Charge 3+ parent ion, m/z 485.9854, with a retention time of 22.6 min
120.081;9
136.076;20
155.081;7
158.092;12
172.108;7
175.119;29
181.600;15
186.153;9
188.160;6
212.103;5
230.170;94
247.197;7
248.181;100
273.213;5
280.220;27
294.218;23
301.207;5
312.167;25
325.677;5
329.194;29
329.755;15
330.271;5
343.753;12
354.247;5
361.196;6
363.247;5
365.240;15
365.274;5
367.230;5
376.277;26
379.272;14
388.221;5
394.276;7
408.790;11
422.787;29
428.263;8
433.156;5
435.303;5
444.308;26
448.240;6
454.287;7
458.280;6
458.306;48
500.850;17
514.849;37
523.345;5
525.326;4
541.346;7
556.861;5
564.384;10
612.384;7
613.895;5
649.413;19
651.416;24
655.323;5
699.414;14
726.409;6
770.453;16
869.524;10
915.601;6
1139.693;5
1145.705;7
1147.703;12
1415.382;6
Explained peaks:
y1 +R 175.119
y3 +PG 329.194
y4 +V 428.263
y5 +L 541.346
y6 +A 612.384
y7 +S 699.414
y8 +A 770.453
y9 +V 869.524
b1 2+ +(tmt)-K(tmt) 294.218
b2 2+ +V 343.753
b3 2+ +A 379.272
b4 2+ +S 422.787
b5 +A 915.601
b5 2+ 458.306
b6 2+ +L 514.849
b7 2+ +V 564.384
y1-NH3 158.092
y3-NH3 312.167
cleaved tag 230.170
Putative IDs:
  (tmt)-K(tmt)VASALVPGR [secure, 99%]
Modified residues: a TMT 6/10/11-plex tag on the N-terminus and a TMT 6/10/11-plex tag on K1; Monoisotopic mass: 1454.9339 Da; Mass error: +0.3 ppm; Share of listed intensity explained: 46%; Backbone bonds with an ion: 8 of 9; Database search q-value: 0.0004; Protein: APC regulator of WNT signaling pathway 2 (Apc2, A0ABK0LAD0); Location: 1457-1466; Species: Rattus norvegicus; Precursor neutral mass: 1454.934 Da; Stretches of unproven order: P8-G9

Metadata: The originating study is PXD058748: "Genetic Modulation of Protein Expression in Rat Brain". The sample was obtained from Rattus norvegicus. Sample details: material: whole brain. Enzyme used for proteolysis: trypsin. Spectra from Orbitrap Fusion, fragmentation method HCD.